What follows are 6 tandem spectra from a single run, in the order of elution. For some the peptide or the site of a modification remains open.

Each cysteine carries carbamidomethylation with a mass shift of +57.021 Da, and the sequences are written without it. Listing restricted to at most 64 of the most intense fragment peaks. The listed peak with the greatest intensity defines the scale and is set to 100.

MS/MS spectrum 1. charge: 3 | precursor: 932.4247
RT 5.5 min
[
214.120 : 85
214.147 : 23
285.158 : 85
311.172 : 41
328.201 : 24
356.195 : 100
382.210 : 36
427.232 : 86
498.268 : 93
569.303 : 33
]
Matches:
- AAAAAAAAAGGGGGGGGGGGSQGSGGWCRPHGGGK as its M+1 isotope - 0.60
Precursor neutral mass: 2794.252 Da (M+1 peak)
Peak labels: b5 (356.20) | b7 (498.27) | b6 (427.23) | b4 (285.16) | b3 (214.12) | b8 (569.30) | a5 (328.20)

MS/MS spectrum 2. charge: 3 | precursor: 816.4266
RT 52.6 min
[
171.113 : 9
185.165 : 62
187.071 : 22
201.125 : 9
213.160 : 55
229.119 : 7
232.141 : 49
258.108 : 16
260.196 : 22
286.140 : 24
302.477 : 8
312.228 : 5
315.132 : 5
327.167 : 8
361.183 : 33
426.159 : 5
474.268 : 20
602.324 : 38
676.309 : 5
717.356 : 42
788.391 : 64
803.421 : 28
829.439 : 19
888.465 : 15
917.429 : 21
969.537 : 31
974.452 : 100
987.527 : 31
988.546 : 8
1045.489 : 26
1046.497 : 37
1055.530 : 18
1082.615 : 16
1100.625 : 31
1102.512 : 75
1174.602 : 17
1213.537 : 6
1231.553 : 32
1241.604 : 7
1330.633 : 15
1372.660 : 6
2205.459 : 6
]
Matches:
- VIVTKDETTIVEGAGEAEQIEGR as its M+3 isotope - 0.90
Matched intensity: 37%
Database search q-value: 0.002
Precursor neutral mass: 2446.258 Da (M+3 peak)
Peak labels: a2 (185.17) | b2 (213.16) | y2 (232.14) | y5 (602.32) | y3 (361.18) | b9 (987.53) | b10 (1100.63) | internal-VEG (286.14) | y4 (474.27) | b10-H2O (1082.62) | internal-EGA (258.11) | b3 (312.23) | internal-EGAG (315.13)

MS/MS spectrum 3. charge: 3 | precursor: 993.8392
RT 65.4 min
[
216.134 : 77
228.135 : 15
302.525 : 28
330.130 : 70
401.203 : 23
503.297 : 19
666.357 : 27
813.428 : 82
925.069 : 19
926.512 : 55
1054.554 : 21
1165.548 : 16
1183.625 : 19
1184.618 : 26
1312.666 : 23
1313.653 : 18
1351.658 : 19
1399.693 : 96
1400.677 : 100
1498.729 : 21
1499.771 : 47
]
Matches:
- VDDVQLGHEATVSKVSEEQLFYLQSR as its M+2 isotope - 0.90
Matched intensity: 71%
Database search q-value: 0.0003
Precursor neutral mass: 2978.496 Da (M+2 peak)
Peak labels: y11 (1399.69) | y6 (813.43) | internal-SK (216.13) | b3 (330.13) | y7 (926.51) | y5 (666.36) | internal-EATV (401.20) | y10 (1312.67) | y12 (1498.73) | y8 (1054.55) | y9 (1183.63) | b13 (1351.66) | y4 (503.30) | b11 (1165.55) | internal-VQ (228.14)

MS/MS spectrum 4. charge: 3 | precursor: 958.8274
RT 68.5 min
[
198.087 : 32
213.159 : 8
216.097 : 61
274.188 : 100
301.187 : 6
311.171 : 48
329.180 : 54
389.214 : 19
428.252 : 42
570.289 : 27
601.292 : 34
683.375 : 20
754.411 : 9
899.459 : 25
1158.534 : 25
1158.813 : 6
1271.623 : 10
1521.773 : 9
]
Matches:
- NTIVIMTSNIGAHHLLGSDGGAIPDDVR as its M+1 isotope - 0.90
Matched intensity: 88%
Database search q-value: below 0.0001
Precursor neutral mass: 2873.460 Da (M+1 peak)
Peak labels: y2 (274.19) | b2 (216.10) | b3 (329.18) | b3-H2O (311.17) | b4 (428.25) | y5 (601.29) | b2-H2O (198.09) | y9 (899.46) | y12 (1158.53) | y3 (389.21) | y13 (1271.62) | y15 (1521.77) | internal-IV (213.16) | a3 (301.19)

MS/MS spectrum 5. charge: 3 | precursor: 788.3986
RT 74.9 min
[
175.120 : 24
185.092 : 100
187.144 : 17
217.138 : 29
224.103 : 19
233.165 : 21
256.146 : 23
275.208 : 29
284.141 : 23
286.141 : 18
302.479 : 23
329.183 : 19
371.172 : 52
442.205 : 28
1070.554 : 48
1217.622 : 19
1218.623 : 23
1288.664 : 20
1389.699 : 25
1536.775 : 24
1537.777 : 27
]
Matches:
- SPWAGDLVFTAFSGSHQDAIKK as its M+1 isotope - 0.90
Matched intensity: 75%
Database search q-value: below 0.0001
Precursor neutral mass: 2362.174 Da (M+1 peak)
Peak labels: b2 (185.09) | b3 (371.17) | y10 (1070.55) | y2 (275.21) | b4 (442.21) | y14 isotope (1537.78) | y13 (1389.70) | y14 (1536.78) | y11 isotope (1218.62) | internal-PW-CO (256.15) | internal-PW (284.14) | y12 (1288.66) | y11 (1217.62) | internal-GDL (286.14)

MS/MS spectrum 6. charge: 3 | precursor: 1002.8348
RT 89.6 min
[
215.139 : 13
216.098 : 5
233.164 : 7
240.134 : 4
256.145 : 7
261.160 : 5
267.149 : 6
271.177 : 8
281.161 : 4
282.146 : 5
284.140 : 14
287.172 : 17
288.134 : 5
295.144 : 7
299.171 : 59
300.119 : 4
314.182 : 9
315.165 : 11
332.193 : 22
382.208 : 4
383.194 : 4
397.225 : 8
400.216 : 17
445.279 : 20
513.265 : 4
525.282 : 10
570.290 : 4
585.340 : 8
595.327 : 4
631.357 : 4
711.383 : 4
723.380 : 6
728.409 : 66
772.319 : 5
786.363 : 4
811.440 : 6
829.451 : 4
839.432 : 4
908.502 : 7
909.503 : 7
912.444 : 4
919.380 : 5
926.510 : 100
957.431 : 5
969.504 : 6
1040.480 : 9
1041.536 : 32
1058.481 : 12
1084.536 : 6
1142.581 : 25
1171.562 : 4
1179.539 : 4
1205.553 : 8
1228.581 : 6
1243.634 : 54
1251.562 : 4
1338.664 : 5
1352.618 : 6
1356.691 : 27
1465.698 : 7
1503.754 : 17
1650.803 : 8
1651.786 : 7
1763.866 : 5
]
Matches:
- NAITGKPEGTN(+0.98)GSQFFITTDPTPWLQGK - 0.98
Precursor error: +1.8 ppm
Matched intensity: 86%
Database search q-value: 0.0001
Precursor neutral mass: 3005.483 Da
Peak labels: y8 (926.51) | y6 (728.41) | b3 (299.17) | y11 (1243.63) | y9 (1041.54) | y12 (1356.69) | y10 (1142.58) | y3 (332.19) | y4 (445.28) | internal-TGK (287.17) | parent++ (1503.75) | b4 (400.22) | internal-PW (284.14) | internal-IT (215.14) | y3-NH3 (315.17) | internal-PWLQ (525.28) | y3-H2O (314.18) | internal-PWL (397.23) | b16 (1650.80) | b6 (585.34) | a3 (271.18) | internal-FI-CO (233.16) | internal-PW-CO (256.15) | internal-FF (295.14) | y8-H2O isotope (909.50) | y8-H2O (908.50) | internal-FF-CO (267.15) | b8 (811.44) | b10 (969.50) | internal-PTPWLQ (723.38) | b13 (1228.58) | b11 (1084.54) | b3-NH3 (282.15) | internal-SQ (216.10) | internal-FI (261.16) | b17 (1763.87) | b4-H2O (382.21) | b4-NH3 (383.19) | y6-NH3 (711.38) | y7 (829.45) | internal-PTPWL (595.33) | y5 (631.36) | b3-H2O (281.16)

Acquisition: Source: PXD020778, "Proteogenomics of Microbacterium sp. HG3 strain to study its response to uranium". The specimen is from Microbacterium sp. Sample details: strain: HG3. The digest was prepared with trypsin. Acquisition instrument: Q Exactive HF.